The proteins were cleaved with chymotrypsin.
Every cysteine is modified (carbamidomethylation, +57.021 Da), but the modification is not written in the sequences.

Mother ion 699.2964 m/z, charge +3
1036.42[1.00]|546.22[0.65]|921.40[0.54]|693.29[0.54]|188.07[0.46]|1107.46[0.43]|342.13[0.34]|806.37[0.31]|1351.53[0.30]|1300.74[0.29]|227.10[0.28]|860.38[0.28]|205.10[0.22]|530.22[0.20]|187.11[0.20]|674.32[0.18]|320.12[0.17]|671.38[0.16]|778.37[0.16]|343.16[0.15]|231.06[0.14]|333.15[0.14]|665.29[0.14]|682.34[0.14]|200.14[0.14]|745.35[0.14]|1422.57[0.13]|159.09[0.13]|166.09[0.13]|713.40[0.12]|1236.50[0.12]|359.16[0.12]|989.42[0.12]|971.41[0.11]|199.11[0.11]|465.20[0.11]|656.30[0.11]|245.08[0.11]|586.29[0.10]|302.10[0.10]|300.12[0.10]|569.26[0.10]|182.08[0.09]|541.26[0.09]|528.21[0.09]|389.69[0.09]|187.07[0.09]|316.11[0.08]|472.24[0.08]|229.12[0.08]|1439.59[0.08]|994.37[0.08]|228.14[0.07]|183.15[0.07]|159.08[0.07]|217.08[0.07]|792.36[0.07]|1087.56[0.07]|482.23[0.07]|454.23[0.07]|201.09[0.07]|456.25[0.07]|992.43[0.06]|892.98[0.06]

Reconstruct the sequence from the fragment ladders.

With m/z 699.2964 and charge 3+, the precursor has a neutral mass of 2094.867 Da.

y series, C-terminal residue first, counted from water plus a proton (19.018):
y1 205.10: +186.08 = W
y2 320.12: +115.02 = D
y4 546.22: +226.10 = a gap (could be E + P, in either order)
y5 674.32: +128.10 = K
y6 745.35: +71.03 = A
y7 860.38: +115.03 = D
y8 989.42: +129.04 = E
What is left from the last y ion to MH+: 1106.45 = a stretch that the mass alone does not identify

Stepping through the b ions from the N-terminus, beginning from a proton (1.007):
b2 245.08: +244.07 = a gap (could be D + E, or M(+15.99) + P, in either order)
b4 530.22: +285.14 = a gap (could be E + R, or V + W, in either order)
b5 693.29: +163.07 = Y
b6 806.37: +113.08 = L/I
b7 921.40: +115.03 = D
b8 1036.42: +115.02 = D
b9 1107.46: +71.04 = A
b10 1236.50: +129.04 = E
b11 1351.53: +115.03 = D
b12 1422.57: +71.04 = A

From these steps alone: (244.07 Da)(285.14 Da)YLDDAEDAK(226.10 Da)DW. Leu and Ile weigh the same, so both are written L.

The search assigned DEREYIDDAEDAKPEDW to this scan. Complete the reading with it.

244.07 Da is DE, whose residues add up to 244.070.
285.14 Da is RE, whose residues add up to 285.144.
226.10 Da is PE, whose residues add up to 226.095.
Whole peptide: calculated 2094.865 Da, measured 2094.867.

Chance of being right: 99%
Peak annotations: 205.10 is y1, 320.12 is y2, 546.22 is y4, 674.32 is y5, 745.35 is y6, 860.38 is y7, 989.42 is y8, 245.08 is b2, 530.22 is b4, 693.29 is b5, 806.37 is b6, 921.40 is b7, 1036.42 is b8, 1107.46 is b9, 1236.50 is b10, 1351.53 is b11, 1422.57 is b12, 528.21 is y4-H2O, 971.41 is y8-H2O, 217.08 is a2, 665.29 is a5, 778.37 is a6, 159.08 is internal DA-CO, 187.07 is internal DA, 199.11 is internal PE-CO, 200.14 is internal AK, 201.09 is internal AE, 227.10 is internal PE, 229.12 is internal ID, 231.06 is internal DD, 302.10 is internal DDA, 316.11 is internal DAE, 342.13 is internal PED, 159.09 is immonium W